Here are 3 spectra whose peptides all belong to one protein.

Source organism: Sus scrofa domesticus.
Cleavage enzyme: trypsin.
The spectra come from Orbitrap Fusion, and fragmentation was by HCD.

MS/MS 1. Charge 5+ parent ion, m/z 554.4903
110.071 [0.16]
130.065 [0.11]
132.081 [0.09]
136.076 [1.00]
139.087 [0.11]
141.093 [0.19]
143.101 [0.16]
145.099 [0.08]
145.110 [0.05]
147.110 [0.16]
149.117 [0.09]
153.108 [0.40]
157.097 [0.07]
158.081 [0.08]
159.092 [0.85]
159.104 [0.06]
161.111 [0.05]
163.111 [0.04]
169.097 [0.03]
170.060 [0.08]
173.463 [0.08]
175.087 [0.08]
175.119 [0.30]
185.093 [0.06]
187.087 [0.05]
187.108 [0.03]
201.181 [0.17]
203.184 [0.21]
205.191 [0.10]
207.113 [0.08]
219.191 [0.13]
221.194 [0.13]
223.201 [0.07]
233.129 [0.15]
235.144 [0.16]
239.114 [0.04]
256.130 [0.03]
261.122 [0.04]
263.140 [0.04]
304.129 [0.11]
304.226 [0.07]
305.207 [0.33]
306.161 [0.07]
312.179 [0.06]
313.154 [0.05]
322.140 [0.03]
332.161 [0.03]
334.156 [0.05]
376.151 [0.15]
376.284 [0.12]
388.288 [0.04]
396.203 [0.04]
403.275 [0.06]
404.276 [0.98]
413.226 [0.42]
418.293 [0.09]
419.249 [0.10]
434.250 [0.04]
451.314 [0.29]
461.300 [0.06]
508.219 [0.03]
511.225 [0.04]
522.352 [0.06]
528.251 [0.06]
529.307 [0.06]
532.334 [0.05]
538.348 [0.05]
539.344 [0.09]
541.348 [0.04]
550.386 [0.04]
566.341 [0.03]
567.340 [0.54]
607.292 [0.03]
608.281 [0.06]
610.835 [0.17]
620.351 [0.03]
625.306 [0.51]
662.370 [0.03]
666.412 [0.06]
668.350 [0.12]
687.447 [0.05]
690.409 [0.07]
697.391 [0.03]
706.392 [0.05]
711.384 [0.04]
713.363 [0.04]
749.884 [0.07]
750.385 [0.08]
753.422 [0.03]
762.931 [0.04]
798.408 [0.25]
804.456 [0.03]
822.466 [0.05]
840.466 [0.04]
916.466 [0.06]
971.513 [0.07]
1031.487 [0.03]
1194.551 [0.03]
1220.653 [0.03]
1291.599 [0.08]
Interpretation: [+304.2054]-VYVSSFWPYDYK[+304.2054]PDTHR 99%
Peak labels:
- 110.07: imm H
- 136.08: imm Y
- 159.09: imm W
- 169.10: internal-VS-H2O
- 175.12: y1
- 187.11: internal-VS
- 207.11: y3 2+
- 233.13: internal-PY-CO
- 235.14: internal-YV-CO
- 239.11: internal-TH
- 261.12: internal-PY
- 263.14: internal-YV
- 304.13: internal-SSF-H2O
- 306.16: internal-FW-CO
- 312.18: y2
- 313.15: y5 2+
- 322.14: internal-SSF
- 334.16: internal-FW
- 376.15: internal-PYD
- 376.28: a1
- 396.20: y3-NH3
- 404.28: b1
- 413.23: y3
- 508.22: internal-SSFW
- 511.23: y4-NH3
- 528.25: y4
- 529.31: y6 2+
- 539.34: a2
- 567.34: b2
- 607.29: y5-H2O
- 608.28: y5-NH3
- 610.84: y7 2+
- 625.31: y5
- 666.41: b3
- 668.35: y8 2+
- 749.88: y9 2+
- 750.39: y9 2+ M+1
- 798.41: y10 2+
- 822.47: b5-H2O
- 840.47: b5
- 971.51: internal-PYDYK[+304.2054]
- 1220.65: y7

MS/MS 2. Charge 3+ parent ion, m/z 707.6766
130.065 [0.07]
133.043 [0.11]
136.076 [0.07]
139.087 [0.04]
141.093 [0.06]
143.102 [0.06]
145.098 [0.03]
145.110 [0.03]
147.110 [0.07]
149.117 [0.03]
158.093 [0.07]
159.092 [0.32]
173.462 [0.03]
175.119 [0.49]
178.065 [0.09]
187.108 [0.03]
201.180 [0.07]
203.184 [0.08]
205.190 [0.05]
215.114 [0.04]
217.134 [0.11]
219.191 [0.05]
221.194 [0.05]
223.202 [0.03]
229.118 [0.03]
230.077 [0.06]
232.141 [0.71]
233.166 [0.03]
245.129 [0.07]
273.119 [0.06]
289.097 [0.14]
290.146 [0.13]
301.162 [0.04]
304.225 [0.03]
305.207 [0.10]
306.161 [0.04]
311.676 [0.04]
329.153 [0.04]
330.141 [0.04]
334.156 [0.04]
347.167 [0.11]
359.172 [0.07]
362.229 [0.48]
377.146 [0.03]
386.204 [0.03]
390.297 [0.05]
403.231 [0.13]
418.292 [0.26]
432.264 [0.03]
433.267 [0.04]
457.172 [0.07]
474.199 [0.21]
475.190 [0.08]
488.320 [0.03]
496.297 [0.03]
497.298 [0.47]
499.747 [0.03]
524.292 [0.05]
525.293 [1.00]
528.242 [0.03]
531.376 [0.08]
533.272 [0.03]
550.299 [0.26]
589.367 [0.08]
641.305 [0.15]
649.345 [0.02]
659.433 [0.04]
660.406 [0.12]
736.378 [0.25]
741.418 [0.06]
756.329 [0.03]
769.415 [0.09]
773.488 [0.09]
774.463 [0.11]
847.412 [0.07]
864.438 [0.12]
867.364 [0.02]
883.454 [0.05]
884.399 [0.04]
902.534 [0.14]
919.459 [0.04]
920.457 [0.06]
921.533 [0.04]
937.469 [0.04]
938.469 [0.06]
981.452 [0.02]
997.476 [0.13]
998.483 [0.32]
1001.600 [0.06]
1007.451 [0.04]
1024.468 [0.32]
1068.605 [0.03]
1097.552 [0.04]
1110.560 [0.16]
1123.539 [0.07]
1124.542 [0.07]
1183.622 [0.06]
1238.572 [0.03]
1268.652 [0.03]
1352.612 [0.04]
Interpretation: [+304.2054]-GYPFNDVC[+57.0215]QWFIDR 99%
Peak labels:
- 133.04: imm C(cam)
- 136.08: imm Y
- 158.09: y1-NH3
- 159.09: imm W
- 175.12: y1
- 217.13: internal-PF-CO
- 229.12: internal-ID
- 230.08: internal-ND
- 245.13: internal-PF
- 273.12: y2-NH3
- 289.10: internal-C[+57.0215]Q
- 290.15: y2
- 306.16: internal-WF-CO
- 334.16: internal-WF
- 359.17: internal-PFN
- 362.23: b1
- 377.15: internal-FND
- 386.20: y3-NH3
- 403.23: y3
- 474.20: internal-PFND
- 497.30: a2
- 525.29: b2
- 533.27: y4-NH3
- 550.30: y4
- 736.38: y5
- 769.42: b4
- 847.41: y6-NH3
- 864.44: y6
- 883.45: b5
- 981.45: b6-NH3
- 998.48: b6
- 1007.45: y7-NH3
- 1024.47: y7
- 1097.55: b7
- 1123.54: y8
- 1124.54: y8 M+1
- 1238.57: y9
- 1352.61: y10

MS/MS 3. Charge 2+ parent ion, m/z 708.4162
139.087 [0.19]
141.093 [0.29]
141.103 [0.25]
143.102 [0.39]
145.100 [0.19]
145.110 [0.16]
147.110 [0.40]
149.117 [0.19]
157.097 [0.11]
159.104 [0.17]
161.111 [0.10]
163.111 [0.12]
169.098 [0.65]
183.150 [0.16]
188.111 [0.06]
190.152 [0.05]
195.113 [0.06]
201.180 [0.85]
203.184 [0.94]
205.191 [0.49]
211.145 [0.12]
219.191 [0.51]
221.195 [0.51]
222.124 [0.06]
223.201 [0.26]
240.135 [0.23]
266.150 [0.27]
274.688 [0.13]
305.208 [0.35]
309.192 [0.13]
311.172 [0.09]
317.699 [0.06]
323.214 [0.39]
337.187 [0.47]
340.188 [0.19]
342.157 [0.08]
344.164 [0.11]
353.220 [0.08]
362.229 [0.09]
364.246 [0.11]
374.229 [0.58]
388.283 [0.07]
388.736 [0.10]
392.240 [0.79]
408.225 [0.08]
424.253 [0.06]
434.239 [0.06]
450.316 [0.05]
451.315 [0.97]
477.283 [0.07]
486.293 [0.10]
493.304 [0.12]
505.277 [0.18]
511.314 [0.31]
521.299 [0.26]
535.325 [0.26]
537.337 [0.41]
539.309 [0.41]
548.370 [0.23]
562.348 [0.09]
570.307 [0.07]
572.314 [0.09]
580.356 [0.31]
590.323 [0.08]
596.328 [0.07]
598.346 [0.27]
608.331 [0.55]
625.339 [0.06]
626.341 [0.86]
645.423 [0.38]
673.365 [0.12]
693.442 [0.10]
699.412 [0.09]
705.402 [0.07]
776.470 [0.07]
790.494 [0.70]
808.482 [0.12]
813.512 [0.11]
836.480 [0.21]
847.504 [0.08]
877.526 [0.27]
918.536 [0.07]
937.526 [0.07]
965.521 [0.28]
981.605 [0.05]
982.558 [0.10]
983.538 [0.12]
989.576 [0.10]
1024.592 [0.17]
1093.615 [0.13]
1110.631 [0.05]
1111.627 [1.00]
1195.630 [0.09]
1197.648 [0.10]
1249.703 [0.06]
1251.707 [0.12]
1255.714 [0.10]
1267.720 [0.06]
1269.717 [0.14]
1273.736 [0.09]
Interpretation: [+304.2054]-SFSPLEK[+304.2054] 99%
Peak labels:
- 364.25: a1
- 392.24: b1
- 451.32: y1
- 511.31: a2
- 521.30: b2-H2O
- 539.31: b2
- 562.35: y2-H2O
- 580.36: y2
- 598.35: a3
- 608.33: b3-H2O
- 626.34: b3
- 693.44: y3
- 699.41: prec-H2O 2+
- 790.49: y4
- 808.48: a5
- 836.48: b5
- 877.53: y5
- 937.53: a6
- 965.52: b6
- 1024.59: y6

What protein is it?
Sarcalumenin (SRL, F1RK48).

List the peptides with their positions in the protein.
SFSPLEK (489-495), GYPFNDVCQWFIDR (535-548), VYVSSFWPYDYKPDTHR (619-635).

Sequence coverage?
The peptides include 38 of the 804 residues of the protein (5%).